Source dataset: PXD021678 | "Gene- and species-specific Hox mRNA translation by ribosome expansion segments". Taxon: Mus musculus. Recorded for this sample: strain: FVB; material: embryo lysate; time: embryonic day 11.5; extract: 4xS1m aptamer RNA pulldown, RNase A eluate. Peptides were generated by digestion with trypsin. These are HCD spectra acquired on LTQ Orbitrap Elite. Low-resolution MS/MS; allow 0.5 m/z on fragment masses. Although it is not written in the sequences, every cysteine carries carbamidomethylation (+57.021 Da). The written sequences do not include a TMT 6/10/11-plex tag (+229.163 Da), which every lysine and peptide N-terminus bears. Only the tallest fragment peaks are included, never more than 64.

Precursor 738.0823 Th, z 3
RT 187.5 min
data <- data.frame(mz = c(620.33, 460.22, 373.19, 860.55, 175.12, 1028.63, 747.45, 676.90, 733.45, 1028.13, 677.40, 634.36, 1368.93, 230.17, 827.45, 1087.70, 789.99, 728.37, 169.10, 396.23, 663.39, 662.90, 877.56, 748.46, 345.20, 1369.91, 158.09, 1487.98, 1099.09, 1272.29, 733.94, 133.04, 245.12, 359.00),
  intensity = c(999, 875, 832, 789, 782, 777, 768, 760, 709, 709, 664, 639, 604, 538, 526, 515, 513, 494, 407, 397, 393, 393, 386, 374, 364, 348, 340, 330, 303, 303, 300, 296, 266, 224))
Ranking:
* DDERVPALNLLICLVSR	secure
Formula: C93[13C]4H167N26[15N]O29S
Mass error: +0.1 ppm
Explained intensity: 62%
From protein: Gem-associated protein 2 (Gemin2, Q9CQQ4)
Residues: 241-257
Precursor neutral mass: 2211.225 Da
Residues the ladder does not order: E3-R4, P6-L8, C13-S16
Matched peaks: 620.33 b9^2; 460.22 b2; 373.19 b4^2; 860.55 y7; 175.12 y1; 747.45 y6; 676.90 b10^2; 733.45 b11^2; 634.36 y5; 1368.93 y12; 827.45 b5-NH3; 1087.70 y9; 789.99 b12^2; 728.37 b4-NH3; 748.46 y6 13C; 345.20 b1; 1369.91 y12 13C; 245.12 y2-NH3